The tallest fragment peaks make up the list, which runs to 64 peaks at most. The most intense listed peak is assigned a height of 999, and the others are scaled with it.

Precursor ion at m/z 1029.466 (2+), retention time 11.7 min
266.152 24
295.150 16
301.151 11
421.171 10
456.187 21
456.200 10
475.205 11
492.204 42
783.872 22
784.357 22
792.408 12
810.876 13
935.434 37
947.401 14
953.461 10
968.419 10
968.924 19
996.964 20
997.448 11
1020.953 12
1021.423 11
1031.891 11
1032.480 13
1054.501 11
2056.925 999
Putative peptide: STTMAPGTAEGTTTITQDM[Oxidation]K [highly likely, 90%]
Chemical formula: C82H140N22O35S2
Monoisotopic mass: 2056.9293 Da
Matched intensity: 12%
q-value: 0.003
Cleavage: one end was not made by the enzyme
Ion assignments:
m/z 492.204: b(5)
m/z 935.434: y(18)++
m/z 783.872: y(15)++
m/z 947.401: b(10)
m/z 810.876: y(16)-NH3++
m/z 1020.953: parent-NH3++
m/z 1054.501: y(9)
m/z 421.171: b(4)
m/z 953.461: y(8)

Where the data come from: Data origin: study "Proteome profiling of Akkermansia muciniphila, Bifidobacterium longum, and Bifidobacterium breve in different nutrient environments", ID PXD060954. Taxonomy: Akkermansia muciniphila ATCC BAA-835. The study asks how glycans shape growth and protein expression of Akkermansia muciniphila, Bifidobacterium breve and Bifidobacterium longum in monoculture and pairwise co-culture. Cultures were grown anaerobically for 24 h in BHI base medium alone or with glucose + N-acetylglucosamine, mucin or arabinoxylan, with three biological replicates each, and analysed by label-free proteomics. Conditions of this sample: strain: ATCC BAA-835; treatment: monoculture; medium: BHI base medium; material: cell pellet; time: 24 h. The enzyme used for digestion was trypsin. Mass spectrometer used: timsTOF Pro.